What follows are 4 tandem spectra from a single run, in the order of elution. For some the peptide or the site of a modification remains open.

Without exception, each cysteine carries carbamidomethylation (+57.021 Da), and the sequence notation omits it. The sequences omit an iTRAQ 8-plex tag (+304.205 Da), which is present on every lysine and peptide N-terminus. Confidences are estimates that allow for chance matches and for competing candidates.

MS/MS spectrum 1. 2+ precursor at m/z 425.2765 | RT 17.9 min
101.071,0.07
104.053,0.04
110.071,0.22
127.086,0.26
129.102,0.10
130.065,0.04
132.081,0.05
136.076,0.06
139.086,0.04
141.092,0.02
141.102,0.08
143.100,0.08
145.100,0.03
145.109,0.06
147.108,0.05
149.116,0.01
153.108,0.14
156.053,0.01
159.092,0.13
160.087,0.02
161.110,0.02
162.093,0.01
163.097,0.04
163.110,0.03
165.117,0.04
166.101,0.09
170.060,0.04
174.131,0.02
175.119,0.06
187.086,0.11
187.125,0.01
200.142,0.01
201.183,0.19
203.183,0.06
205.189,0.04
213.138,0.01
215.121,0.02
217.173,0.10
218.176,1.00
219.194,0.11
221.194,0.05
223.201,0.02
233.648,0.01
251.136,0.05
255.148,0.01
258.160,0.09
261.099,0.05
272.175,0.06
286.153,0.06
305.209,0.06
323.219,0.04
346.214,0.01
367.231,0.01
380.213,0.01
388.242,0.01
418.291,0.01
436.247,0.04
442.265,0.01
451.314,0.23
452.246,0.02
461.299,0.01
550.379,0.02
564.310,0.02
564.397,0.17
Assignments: no assignments
First choice: not identified

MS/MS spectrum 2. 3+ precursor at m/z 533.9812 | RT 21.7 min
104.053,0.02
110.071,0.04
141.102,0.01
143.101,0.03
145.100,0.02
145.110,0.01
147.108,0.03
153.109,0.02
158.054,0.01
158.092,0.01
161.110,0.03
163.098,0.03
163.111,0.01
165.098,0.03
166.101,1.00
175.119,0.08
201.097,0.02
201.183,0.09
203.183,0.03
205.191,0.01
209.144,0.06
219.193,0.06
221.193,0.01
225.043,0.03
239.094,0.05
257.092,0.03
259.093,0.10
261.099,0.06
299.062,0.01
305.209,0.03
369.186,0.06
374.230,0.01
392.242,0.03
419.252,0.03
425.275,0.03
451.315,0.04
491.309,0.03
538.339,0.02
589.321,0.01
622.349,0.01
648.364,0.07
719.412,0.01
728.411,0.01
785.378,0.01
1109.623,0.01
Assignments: 175.119 [y1], 425.275 [y4^2], 1109.623 [y6], 392.242 [b1], 491.309 [b2], 622.349 [b3], 158.092 [y1-NH3], 104.053 [Imm-M], 305.209 [cleaved tag]
First choice: SVMEELKR
Est. probability: 75%

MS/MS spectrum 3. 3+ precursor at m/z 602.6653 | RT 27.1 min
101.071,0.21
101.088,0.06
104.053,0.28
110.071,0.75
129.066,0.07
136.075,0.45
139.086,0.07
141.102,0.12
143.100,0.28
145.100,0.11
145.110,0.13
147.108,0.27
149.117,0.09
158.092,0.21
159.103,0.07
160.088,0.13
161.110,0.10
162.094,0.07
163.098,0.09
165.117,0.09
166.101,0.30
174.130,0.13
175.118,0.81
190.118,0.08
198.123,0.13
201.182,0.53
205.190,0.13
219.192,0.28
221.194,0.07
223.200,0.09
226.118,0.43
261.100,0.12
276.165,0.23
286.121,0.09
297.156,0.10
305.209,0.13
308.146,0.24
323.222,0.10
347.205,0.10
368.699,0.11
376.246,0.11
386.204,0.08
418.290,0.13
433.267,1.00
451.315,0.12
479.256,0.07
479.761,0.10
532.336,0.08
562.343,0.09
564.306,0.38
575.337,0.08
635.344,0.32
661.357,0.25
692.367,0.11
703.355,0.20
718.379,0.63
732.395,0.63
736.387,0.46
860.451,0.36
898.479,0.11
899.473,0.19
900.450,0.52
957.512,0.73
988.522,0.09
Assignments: no assignments
First choice: no peptide assigned

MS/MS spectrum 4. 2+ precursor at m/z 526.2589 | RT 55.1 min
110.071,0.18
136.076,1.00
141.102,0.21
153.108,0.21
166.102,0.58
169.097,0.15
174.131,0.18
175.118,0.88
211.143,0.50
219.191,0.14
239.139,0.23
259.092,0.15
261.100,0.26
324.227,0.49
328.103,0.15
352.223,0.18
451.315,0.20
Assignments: no assignments
First choice: unassigned

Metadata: The proteins were cleaved with trypsin. The instrument in this experiment was Q Exactive.